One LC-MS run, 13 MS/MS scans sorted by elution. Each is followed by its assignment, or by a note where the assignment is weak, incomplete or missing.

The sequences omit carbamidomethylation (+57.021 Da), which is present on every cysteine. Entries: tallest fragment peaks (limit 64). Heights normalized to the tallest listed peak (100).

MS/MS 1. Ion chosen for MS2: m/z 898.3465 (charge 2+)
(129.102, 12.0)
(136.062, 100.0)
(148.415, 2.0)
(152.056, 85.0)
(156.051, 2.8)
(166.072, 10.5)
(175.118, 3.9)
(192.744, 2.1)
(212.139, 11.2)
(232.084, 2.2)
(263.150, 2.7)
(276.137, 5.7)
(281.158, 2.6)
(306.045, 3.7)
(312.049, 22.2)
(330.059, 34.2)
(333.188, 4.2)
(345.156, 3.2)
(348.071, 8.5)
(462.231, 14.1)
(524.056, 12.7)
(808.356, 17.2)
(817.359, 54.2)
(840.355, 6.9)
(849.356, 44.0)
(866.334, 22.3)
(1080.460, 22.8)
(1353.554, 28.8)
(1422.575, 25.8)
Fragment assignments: 175.12 = y(1), 333.19 = y(3), 462.23 = y(4), 866.33 = y(7), 1080.46 = y(9), 1353.55 = y(12), 276.14 = b(2), 1422.58 = y(13)-H3PO4, 212.14 = b(2)-CH4SO, 345.16 = b(3)-H3PO4, 849.36 = p-H3PO4²⁺
Sequence: KM[+15.9949]S[+79.9663]GTDLTECDEASR
Confidence in the match: 0.95
Formula: C65H111N20O33PS2; Mass error: -0.9 ppm; Bond coverage: 7 of 14; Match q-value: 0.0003

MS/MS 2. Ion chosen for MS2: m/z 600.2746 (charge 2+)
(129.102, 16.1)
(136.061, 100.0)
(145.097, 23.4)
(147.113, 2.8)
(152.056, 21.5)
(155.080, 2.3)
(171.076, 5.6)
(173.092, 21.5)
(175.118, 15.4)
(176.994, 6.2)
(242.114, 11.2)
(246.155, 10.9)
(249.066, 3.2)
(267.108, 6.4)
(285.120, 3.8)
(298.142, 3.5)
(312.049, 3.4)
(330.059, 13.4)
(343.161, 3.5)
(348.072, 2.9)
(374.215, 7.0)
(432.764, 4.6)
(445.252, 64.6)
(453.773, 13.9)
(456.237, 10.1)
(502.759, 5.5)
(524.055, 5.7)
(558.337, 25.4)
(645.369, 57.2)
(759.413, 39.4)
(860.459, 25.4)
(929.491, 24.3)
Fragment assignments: 175.12 = y(1), 246.16 = y(2), 374.22 = y(3), 445.25 = y(4), 558.34 = y(5), 645.37 = y(6), 759.41 = y(7), 860.46 = y(8), 173.09 = b(2), 155.08 = b(2)-H2O, 242.11 = b(3)-H3PO4, 343.16 = b(4)-H3PO4, 145.10 = a(2)
Sequence: TAS[+79.9663]TNSIAQAR
Confidence in the match: 0.98
Formula: C44H79N16O21P; Mass error: +0.3 ppm; Bond coverage: 9 of 10; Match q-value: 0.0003

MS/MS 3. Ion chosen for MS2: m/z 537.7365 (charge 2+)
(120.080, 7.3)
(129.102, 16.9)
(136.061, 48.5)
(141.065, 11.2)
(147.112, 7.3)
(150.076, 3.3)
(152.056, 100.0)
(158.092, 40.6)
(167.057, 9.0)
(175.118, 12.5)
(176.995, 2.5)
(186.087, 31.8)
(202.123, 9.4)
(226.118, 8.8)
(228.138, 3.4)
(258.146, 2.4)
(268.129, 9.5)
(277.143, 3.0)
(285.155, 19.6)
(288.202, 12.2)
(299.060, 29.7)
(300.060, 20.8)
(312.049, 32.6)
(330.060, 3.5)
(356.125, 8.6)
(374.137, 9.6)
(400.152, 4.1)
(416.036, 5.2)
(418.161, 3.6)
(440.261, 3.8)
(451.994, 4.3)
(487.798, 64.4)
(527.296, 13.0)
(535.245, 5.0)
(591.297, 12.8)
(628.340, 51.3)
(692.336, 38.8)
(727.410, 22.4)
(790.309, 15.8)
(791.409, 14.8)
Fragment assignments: 175.12 = y(1), 288.20 = y(2), 790.31 = y(6), 186.09 = b(2), 285.16 = b(3), 692.34 = y(6)-H3PO4, 791.41 = y(7)-H3PO4, 268.13 = b(3)-NH3, 158.09 = a(2)
Sequence: NAVTSM[+15.9949]S[+79.9663]IR
Confidence in the match: 0.50
Lower-ranked matches: NAVTS[+79.9663]M[+15.9949]SIR, 0.45
Too few site-determining ions to place the modification firmly.

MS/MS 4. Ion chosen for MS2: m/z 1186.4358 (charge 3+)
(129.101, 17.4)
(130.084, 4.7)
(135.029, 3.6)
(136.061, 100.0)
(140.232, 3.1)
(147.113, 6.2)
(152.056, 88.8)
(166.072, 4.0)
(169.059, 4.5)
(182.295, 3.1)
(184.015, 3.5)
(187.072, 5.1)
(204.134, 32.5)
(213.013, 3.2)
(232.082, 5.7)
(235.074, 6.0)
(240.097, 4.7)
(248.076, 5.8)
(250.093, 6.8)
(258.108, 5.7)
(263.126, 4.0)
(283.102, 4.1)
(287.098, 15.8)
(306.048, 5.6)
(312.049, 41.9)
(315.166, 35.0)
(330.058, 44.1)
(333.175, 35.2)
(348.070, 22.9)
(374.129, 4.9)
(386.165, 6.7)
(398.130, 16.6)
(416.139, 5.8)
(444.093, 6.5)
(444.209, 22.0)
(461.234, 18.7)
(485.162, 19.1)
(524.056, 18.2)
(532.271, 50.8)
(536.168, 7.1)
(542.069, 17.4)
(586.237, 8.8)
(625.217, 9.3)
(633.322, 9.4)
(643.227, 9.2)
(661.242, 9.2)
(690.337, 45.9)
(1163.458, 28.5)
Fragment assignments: 147.11 = y(1), 204.13 = y(2), 333.18 = y(3), 461.23 = y(4), 532.27 = y(5), 633.32 = y(6), 690.34 = y(7), 187.07 = b(2), 416.14 = b(5), 661.24 = b(8), 129.10 = y(1)-H2O, 130.08 = y(1)-NH3, 315.17 = y(3)-H2O, 444.21 = y(4)-NH3, 1163.46 = y(11)-H3PO4, 169.06 = b(2)-H2O, 283.10 = b(4)-H2O, 398.13 = b(5)-H2O, 485.16 = b(6)-H2O, 643.23 = b(8)-H2O, 235.07 = M[+15.9949]S internal, 240.10 = EQ-H2O internal, 258.11 = EQ internal, 287.10 = GGGD internal, 386.17 = QEQ internal, 586.24 = PTEEE internal
Sequence: EGGGDSSASSPTEEEQEQGEM[+15.9949]SACS[+79.9663]DEGTAQEGK
Confidence in the match: 0.85
Formula: C131H206N39O71PS2; Mass error: -0.9 ppm; Bond coverage: 10 of 33

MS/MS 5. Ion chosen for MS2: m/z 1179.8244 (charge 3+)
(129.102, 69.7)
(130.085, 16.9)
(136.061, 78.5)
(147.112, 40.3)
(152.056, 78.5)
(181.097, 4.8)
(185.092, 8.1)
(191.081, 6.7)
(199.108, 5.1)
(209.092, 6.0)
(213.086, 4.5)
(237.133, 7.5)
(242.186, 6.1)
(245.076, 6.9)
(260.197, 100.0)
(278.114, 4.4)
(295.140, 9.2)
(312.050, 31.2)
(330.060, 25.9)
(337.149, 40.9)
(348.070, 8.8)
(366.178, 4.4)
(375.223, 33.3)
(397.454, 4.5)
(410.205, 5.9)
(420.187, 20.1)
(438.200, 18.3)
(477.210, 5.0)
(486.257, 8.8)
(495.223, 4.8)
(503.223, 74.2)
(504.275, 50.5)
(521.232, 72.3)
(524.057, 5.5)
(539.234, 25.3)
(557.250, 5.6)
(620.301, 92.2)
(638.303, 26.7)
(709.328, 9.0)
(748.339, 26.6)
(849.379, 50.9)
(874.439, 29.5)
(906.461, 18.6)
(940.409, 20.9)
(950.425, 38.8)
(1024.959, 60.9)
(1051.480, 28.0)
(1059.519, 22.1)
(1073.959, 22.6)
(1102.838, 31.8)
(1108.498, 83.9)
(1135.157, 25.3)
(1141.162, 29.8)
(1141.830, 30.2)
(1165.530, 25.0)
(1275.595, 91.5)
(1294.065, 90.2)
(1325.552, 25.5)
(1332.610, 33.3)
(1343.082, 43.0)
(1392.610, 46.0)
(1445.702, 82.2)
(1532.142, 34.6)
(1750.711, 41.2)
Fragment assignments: 147.11 = y(1), 260.20 = y(2), 375.22 = y(3), 504.28 = y(4), 748.34 = y(6), 849.38 = y(7), 950.43 = y(8), 1051.48 = y(9), 1165.53 = y(10), 1325.55 = y(11), 557.25 = b(5), 129.10 = y(1)-H2O, 130.09 = y(1)-NH3, 242.19 = y(2)-H2O, 486.26 = y(4)-H2O, 1073.96 = y(19)-H3PO4²⁺, 1392.61 = y(25)-H3PO4²⁺, 209.09 = b(2)-H2O, 337.15 = b(3)-H2O, 438.20 = b(4)-H2O, 638.30 = b(6)-H2O, 874.44 = b(8)-H2O, 1059.52 = b(10)-H2O, 1275.60 = b(12)-H2O, 1332.61 = b(13)-H2O, 1445.70 = b(14)-H2O, 199.11 = a(2), 237.13 = VH internal, 245.08 = ED internal
Sequence: EPQTTVVHNATDGIKGS[+79.9663]TES[+79.9663]CNTTTEDEDLK
Confidence in the match: 0.35
Lower-ranked matches: EPQTTVVHNATDGIKGS[+79.9663]T[+79.9663]ESCNTTTEDEDLK, 0.25; EPQTTVVHNATDGIKGST[+79.9663]ES[+79.9663]CNTTTEDEDLK, 0.15
Too few site-determining ions to place the modification firmly.

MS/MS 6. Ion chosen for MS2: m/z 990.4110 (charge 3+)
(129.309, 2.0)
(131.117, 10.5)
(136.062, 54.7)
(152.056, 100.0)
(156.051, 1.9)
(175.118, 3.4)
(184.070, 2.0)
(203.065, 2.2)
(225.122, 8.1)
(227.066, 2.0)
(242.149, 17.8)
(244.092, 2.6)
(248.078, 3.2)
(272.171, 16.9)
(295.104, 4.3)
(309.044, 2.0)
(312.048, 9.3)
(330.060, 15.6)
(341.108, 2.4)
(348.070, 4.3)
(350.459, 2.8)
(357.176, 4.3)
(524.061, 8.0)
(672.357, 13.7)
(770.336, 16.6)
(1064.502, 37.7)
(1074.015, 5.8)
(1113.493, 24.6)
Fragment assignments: 175.12 = y(1), 272.17 = y(2), 770.34 = y(6), 242.15 = b(2), 357.18 = b(3), 672.36 = y(6)-H3PO4, 1113.49 = y(20)-H3PO4²⁺, 225.12 = b(2)-NH3
Sequence: LQDSSDPDTGSEEEVSSRLS[+79.9663]PPHS[+79.9663]PR
Confidence in the match: 0.40
Lower-ranked matches: LQDSSDPDTGSEEEVSS[+79.9663]RLSPPHS[+79.9663]PR, 0.05; LQDSSDPDTGSEEEVS[+79.9663]SRLSPPHS[+79.9663]PR, 0.05; LQDSSDPDTGS[+79.9663]EEEVSSRLSPPHS[+79.9663]PR, 0.05
Too few site-determining ions to place the modification firmly.

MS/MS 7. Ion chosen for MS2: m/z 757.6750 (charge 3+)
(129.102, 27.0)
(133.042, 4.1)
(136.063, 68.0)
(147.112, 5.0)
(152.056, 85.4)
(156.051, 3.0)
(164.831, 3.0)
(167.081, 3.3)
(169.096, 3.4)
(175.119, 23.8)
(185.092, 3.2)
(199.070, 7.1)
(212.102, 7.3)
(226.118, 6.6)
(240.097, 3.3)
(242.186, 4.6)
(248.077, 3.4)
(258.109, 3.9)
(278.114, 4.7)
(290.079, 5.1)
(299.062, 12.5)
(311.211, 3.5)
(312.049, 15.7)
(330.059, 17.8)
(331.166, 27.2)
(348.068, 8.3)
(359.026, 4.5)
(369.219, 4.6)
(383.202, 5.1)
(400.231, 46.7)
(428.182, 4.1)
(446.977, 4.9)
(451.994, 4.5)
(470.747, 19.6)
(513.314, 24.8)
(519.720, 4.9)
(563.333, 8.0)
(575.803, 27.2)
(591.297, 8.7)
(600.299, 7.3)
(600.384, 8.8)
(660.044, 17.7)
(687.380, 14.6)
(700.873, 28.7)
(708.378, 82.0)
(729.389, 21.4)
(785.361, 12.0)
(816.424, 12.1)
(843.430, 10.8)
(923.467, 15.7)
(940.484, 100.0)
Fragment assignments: 175.12 = y(1), 400.23 = y(3), 513.31 = y(4), 729.39 = y(6), 843.43 = y(7), 940.48 = y(8), 470.75 = y(8)²⁺, 242.19 = b(2), 785.36 = b(6), 383.20 = y(3)-NH3, 923.47 = y(8)-NH3, 311.21 = b(3)-H3PO4, 687.38 = b(6)-H3PO4, 816.42 = b(7)-H3PO4, 133.04 = Imm-C(cam)
Sequence: KLS[+79.9663]VNYEQCEPNSELPQR
Confidence in the match: 0.98
Formula: C92H148N27O36PS; Mass error: -0.3 ppm; Bond coverage: 8 of 17; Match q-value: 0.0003

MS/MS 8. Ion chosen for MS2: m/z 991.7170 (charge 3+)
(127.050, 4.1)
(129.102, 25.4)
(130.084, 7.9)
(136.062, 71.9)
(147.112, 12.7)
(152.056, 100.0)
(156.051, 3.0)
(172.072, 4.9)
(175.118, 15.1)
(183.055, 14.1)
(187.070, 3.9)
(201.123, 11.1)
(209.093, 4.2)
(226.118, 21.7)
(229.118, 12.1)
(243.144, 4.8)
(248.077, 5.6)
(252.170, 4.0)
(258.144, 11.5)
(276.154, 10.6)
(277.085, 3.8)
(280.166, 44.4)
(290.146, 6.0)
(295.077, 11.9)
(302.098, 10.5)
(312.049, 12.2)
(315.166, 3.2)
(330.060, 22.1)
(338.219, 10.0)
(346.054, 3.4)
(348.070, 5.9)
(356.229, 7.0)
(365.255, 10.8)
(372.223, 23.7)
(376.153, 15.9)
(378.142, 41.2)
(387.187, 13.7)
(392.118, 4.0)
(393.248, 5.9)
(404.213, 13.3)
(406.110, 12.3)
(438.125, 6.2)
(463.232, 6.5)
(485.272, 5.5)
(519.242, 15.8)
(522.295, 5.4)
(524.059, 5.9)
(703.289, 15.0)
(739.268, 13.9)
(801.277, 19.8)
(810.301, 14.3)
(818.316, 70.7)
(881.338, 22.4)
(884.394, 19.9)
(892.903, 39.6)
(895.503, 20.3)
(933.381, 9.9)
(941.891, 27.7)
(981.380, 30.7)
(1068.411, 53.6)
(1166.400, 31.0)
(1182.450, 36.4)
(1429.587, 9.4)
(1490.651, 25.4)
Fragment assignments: 147.11 = y(1), 276.15 = y(2), 404.21 = y(3), 519.24 = y(4), 801.28 = y(6), 1166.40 = y(9), 1182.45 = y(21)²⁺, 229.12 = b(2), 376.15 = b(3), 739.27 = b(6), 810.30 = b(7), 881.34 = b(8), 129.10 = y(1)-H2O, 130.08 = y(1)-NH3, 258.14 = y(2)-H2O, 387.19 = y(3)-NH3, 703.29 = y(6)-H3PO4, 818.32 = y(7)-H3PO4, 981.38 = y(8)-H3PO4, 1068.41 = y(9)-H3PO4, 201.12 = a(2), 302.10 = GED internal, 315.17 = LNS internal
Sequence: VEM[+15.9949]M[+15.9949]SEAALNGNGEDLNSYDS[+79.9663]DDQEK
Confidence in the match: 0.99
Formula: C114H178N31O56PS2; Mass error: +2.7 ppm; Bond coverage: 12 of 25; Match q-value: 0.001

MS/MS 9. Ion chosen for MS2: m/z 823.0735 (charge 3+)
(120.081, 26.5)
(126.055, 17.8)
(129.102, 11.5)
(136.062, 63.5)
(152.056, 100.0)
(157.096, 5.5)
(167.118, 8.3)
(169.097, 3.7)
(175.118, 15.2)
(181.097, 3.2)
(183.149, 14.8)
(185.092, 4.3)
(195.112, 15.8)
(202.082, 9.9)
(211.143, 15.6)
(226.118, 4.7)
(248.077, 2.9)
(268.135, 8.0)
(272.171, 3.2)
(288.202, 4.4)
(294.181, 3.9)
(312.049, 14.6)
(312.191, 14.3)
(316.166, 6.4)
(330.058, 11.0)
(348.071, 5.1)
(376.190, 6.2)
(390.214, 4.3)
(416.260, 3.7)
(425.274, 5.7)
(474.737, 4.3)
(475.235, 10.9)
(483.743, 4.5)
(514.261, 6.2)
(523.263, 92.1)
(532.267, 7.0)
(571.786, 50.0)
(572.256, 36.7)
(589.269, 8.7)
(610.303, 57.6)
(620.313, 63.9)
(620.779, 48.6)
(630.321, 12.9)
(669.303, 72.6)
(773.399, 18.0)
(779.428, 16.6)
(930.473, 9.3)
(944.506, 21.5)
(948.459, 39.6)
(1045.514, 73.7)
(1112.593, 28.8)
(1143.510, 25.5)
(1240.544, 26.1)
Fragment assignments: 175.12 = y(1), 376.19 = y(3), 610.30 = y(5), 572.26 = y(10)²⁺, 1240.54 = y(11), 620.78 = y(11)²⁺, 669.30 = y(12)²⁺, 211.14 = b(2), 425.27 = b(4), 944.51 = b(9), 948.46 = y(9)-H3PO4, 474.74 = y(9)-H3PO4²⁺, 1045.51 = y(10)-H3PO4, 523.26 = y(10)-H3PO4²⁺, 571.79 = y(11)-H3PO4²⁺, 620.31 = y(12)-H3PO4²⁺, 779.43 = b(8)-H2O, 1112.59 = b(11)-H2O, 183.15 = a(2), 157.10 = SP-CO internal, 167.12 = PP-CO internal, 185.09 = SP internal, 195.11 = PP internal, 202.08 = SN internal, 294.18 = PIT-H2O internal, 312.19 = PIT internal, 120.08 = Imm-F
Sequence: IPITPTSSFVSPPPPTAS[+79.9663]PHSNR
Confidence in the match: 0.75
Lower-ranked matches: IPITPTSSFVSPPPPT[+79.9663]ASPHSNR, 0.15
Too few site-determining ions to place the modification firmly.

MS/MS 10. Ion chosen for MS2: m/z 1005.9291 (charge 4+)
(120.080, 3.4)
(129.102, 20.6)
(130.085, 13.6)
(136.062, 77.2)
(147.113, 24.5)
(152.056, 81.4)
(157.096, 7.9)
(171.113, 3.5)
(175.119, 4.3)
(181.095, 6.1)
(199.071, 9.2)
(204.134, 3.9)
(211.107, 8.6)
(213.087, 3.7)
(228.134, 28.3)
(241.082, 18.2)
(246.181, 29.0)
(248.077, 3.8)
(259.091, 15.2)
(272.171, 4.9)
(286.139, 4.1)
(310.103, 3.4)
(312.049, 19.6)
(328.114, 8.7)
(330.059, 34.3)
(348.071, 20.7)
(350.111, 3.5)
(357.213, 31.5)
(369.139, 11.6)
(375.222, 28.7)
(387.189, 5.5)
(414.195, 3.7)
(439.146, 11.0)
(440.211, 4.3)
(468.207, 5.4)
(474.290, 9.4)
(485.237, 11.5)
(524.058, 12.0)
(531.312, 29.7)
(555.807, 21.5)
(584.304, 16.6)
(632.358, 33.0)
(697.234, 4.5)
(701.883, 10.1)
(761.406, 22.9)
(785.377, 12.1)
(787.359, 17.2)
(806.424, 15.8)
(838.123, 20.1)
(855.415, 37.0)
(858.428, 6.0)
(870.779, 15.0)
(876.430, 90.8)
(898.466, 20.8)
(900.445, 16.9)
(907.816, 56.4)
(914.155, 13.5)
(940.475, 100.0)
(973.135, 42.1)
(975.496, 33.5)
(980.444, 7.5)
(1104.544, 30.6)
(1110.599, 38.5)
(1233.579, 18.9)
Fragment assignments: 147.11 = y(1), 246.18 = y(2), 375.22 = y(3), 474.29 = y(4), 531.31 = y(5), 632.36 = y(6), 761.41 = y(7), 876.43 = y(8), 975.50 = y(9), 1104.54 = y(10), 1233.58 = y(11), 228.13 = b(2), 414.20 = b(4), 485.24 = b(5), 584.30 = b(6), 785.38 = b(8), 898.47 = b(9), 129.10 = y(1)-H2O, 130.09 = y(1)-NH3, 357.21 = y(3)-H2O, 858.43 = y(8)-H2O, 211.11 = b(2)-NH3, 468.21 = b(5)-NH3, 286.14 = GVE internal, 387.19 = EAVS internal
Sequence: VQGEAVSNIQENTQT[+79.9663]PTVQEES[+79.9663]EEEEVDETGVEVK
Confidence in the match: 0.45
Lower-ranked matches: VQGEAVSNIQENT[+79.9663]QT[+79.9663]PTVQEESEEEEVDETGVEVK, 0.20; VQGEAVSNIQENTQT[+79.9663]PT[+79.9663]VQEESEEEEVDETGVEVK, 0.15; VQGEAVSNIQENT[+79.9663]QTPTVQEES[+79.9663]EEEEVDETGVEVK, 0.10
Too few site-determining ions to place the modification firmly.

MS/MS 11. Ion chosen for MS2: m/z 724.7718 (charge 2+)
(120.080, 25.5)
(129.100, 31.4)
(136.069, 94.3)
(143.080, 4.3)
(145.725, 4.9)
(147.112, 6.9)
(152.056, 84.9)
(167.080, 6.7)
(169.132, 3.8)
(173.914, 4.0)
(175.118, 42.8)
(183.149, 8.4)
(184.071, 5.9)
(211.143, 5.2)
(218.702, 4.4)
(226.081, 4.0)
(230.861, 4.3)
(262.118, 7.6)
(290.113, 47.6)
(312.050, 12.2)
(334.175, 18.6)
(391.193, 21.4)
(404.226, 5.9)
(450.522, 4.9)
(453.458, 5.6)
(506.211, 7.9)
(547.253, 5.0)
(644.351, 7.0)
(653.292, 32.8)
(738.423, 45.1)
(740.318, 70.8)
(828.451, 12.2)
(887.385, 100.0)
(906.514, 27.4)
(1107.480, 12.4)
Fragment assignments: 175.12 = y(1), 391.19 = y(3), 653.29 = y(5), 740.32 = y(6), 887.39 = y(7), 1107.48 = y(9), 120.08 = Imm-F
Sequence: S[+79.9663]SSGYFSFDTDR
Confidence in the match: 0.40
Lower-ranked matches: SS[+79.9663]SGYFSFDTDR, 0.30; SSS[+79.9663]GYFSFDTDR, 0.25
Too few site-determining ions to place the modification firmly.

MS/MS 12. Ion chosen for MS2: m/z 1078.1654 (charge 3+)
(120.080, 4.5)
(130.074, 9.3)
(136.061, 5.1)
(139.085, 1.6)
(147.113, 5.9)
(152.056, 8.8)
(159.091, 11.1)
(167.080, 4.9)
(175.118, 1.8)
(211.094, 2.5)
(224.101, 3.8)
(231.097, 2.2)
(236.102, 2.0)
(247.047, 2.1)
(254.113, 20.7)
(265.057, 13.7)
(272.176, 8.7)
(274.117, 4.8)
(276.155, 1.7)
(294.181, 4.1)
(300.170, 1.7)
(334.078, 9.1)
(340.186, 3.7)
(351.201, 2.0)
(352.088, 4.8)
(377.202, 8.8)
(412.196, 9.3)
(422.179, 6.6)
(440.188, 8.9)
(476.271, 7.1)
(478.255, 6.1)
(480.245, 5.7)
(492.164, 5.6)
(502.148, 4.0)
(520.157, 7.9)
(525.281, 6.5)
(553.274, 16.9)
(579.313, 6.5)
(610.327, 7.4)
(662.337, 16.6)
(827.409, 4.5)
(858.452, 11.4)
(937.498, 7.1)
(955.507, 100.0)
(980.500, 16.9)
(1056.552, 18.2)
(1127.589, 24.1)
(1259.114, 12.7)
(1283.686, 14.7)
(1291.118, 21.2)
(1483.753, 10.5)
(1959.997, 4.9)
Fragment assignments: 147.11 = y(1), 276.16 = y(2), 377.20 = y(3), 476.27 = y(4), 662.34 = y(6), 858.45 = y(8), 955.51 = y(9), 478.26 = y(9)²⁺, 1056.55 = y(10), 1127.59 = y(11), 1283.69 = y(13), 1483.75 = y(15), 1960.00 = y(19), 980.50 = y(19)²⁺, 265.06 = b(2), 352.09 = b(3), 937.50 = y(9)-H2O, 167.08 = b(2)-H3PO4, 247.05 = b(2)-H2O, 254.11 = b(3)-H3PO4, 334.08 = b(3)-H2O, 440.19 = b(4)-H3PO4, 520.16 = b(4)-H2O, 553.27 = b(5)-H3PO4, 231.10 = TE internal, 272.18 = WI-CO internal, 274.12 = SW internal, 294.18 = PPV internal, 300.17 = WI internal, 340.19 = EPL internal, 351.20 = PPVG internal, 480.25 = PPVGE internal, 579.31 = PPVGEV internal, 159.09 = Imm-W
Sequence: S[+79.9663]PSWISASM[+15.9949]TEPLEHAEGVATPPVGEVTEK
Confidence in the match: 0.98
Formula: C137H215N34O52PS; Mass error: +1.9 ppm; Bond coverage: 14 of 29; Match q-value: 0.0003

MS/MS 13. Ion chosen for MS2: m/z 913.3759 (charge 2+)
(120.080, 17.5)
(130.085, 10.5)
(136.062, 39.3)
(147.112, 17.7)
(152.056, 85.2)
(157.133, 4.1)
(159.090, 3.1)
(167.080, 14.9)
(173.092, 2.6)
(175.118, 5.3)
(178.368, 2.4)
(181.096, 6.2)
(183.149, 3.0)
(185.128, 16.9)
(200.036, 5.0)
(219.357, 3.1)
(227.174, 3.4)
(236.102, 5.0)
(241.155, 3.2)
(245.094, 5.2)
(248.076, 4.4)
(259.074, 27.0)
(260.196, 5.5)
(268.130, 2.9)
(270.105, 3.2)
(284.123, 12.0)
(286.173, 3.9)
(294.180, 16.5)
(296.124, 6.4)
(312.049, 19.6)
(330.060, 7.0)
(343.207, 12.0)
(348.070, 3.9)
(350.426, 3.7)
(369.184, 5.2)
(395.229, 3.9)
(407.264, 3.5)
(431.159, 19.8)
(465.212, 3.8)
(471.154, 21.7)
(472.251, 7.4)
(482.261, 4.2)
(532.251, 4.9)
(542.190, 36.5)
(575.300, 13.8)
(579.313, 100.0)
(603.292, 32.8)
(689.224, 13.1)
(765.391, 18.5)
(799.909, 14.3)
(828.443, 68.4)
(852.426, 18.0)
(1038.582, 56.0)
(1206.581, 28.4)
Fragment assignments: 147.11 = y(1), 294.18 = y(2), 395.23 = y(3), 482.26 = y(4), 579.31 = y(5), 765.39 = y(6), 852.43 = y(7), 1206.58 = y(10), 185.13 = b(2), 286.17 = b(3), 130.09 = y(1)-NH3, 157.13 = a(2), 120.08 = Imm-F, 159.09 = Imm-W
Sequence: LATS[+79.9663]S[+79.9663]PEQSWPSTFK
Confidence in the match: 0.90
Lower-ranked matches: LAT[+79.9663]SS[+79.9663]PEQSWPSTFK, 0.10
Too few site-determining ions to place the modification firmly.
Formula: C75H114N18O31P2; Mass error: -0.0 ppm; Bond coverage: 10 of 14; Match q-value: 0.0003

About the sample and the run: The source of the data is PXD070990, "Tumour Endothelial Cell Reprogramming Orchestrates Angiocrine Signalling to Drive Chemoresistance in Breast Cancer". The biological material was derived from Mus musculus. The protein sample was treated with trypsin for digestion. Instrument: Q Exactive.